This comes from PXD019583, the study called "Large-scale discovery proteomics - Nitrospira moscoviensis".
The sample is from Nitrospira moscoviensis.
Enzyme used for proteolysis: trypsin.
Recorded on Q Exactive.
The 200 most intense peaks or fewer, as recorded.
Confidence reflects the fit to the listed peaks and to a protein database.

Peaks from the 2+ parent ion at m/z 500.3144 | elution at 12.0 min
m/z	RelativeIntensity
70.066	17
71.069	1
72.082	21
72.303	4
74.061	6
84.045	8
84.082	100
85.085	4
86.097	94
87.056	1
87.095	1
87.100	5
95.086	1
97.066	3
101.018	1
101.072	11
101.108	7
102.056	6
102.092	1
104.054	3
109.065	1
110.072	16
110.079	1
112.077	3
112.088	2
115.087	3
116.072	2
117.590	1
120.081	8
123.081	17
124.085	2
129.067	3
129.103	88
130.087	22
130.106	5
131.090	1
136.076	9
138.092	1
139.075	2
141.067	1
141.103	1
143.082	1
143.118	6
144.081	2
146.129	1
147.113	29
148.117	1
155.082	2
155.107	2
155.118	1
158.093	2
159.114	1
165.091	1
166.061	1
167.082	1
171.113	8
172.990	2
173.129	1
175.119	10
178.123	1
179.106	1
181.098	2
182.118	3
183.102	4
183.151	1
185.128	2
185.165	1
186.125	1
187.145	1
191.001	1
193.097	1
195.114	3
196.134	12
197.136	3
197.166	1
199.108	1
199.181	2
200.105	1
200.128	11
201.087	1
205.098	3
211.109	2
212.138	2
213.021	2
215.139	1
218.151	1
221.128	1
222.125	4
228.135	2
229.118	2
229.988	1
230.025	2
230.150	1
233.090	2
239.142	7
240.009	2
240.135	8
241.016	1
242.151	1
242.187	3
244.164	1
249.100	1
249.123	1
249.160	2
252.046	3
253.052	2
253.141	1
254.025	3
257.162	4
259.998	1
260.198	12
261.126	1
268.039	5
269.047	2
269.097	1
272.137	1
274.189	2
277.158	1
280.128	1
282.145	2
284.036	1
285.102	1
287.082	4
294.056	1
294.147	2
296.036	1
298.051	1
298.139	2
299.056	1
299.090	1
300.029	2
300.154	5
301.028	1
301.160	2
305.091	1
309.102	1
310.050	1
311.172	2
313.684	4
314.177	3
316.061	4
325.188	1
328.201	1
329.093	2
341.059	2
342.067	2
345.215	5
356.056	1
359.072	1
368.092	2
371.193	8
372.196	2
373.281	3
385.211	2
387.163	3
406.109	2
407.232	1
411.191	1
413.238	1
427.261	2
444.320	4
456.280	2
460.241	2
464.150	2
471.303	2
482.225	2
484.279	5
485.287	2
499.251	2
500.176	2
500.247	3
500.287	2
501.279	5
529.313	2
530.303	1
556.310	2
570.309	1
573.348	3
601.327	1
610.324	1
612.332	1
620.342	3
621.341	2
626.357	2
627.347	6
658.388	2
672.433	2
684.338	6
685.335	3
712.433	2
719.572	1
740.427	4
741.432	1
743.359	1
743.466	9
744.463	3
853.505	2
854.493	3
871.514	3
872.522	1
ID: KQAVEALLK - 99%
PTMs: none | Elemental formula: C45H82N12O13 | Mass error: +1.8 ppm | Matched intensity: 56% | Species: Nitrospira moscoviensis | Neutral mass: 998.614 Da | Peptide ends: one end was not made by the enzyme
Identified fragments:
147.113	y(1)
260.198	y(2)
373.281	y(3)
444.320	y(4)
672.433	y(6)
743.466	y(7)
871.514	y(8)
257.162	b(2)
328.201	b(3)
427.261	b(4)
556.310	b(5)
627.347	b(6)
314.177	b(6)(2+)
740.427	b(7)
853.505	b(8)
129.103	y(1)-18
130.087	y(1)-17
242.187	y(2)-18
854.493	y(8)-17
240.135	b(2)-17
311.172	b(3)-17
610.324	b(6)-17
101.108	a(1)
712.433	a(7)
282.145	AVE-18 internal
300.154	AVE internal
371.193	AVEA internal
413.238	VEAL internal
72.082	Imm-V
84.045	Imm-E-18
84.082	Imm-K-17
86.097	Imm-L/I
101.072	Imm-Q
102.056	Imm-E
85.085	Imm-K-17 13C
87.100	Imm-L/I 13C
130.106	y(1)-18 13C
131.090	y(1)-17 13C
148.117	y(1) 13C
301.160	AVE internal 13C
372.196	AVEA internal 13C
741.432	b(7) 13C
744.463	y(7) 13C
872.522	y(8) 13C